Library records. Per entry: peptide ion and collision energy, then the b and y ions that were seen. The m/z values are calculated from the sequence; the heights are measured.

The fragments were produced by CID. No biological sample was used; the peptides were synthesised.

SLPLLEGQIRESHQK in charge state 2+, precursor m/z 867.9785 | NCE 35
275.171	3	y2
411.260	8	b4
412.230	7	y3
449.249	1	y7++
499.262	7	y4
513.278	3	y8++
524.344	3	b5
541.789	4	y9++
554.330	3	b10++
606.310	8	y10++
628.305	5	y5
653.387	3	b6
662.852	7	y11++
710.408	7	b7
719.394	4	y12++
730.896	5	b13++
767.920	100	y13++
784.406	12	y6
794.926	30	b14++
824.462	23	y14++
838.467	12	b8
897.490	4	y7
951.551	1	b9
1025.549	3	y8
1082.570	21	y9
1107.652	4	b10
1211.613	8	y10
1236.695	10	b11
1323.727	5	b12
1324.697	5	y11
1437.781	3	y12
1460.786	12	b13
1588.844	3	b14

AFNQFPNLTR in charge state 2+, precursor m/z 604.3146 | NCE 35
175.119	4	y1
219.113	8	b2
276.167	16	y2
333.156	11	b3
374.211	2	y6++
389.251	5	y3
438.240	2	y7++
461.214	36	b4
495.262	77	y8++
503.294	7	y4
568.796	9	y9++
600.346	69	y5
705.336	4	b6
747.415	100	y6
819.378	2	b7
875.473	24	y7
932.462	10	b8
989.516	16	y8
1033.510	5	b9

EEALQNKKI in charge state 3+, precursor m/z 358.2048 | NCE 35
194.650	3	y3++
251.671	11	y4++
260.197	1	y2
315.700	85	y5++
372.242	70	y6++
407.761	100	y7++
471.256	11	b8++
472.282	11	y8++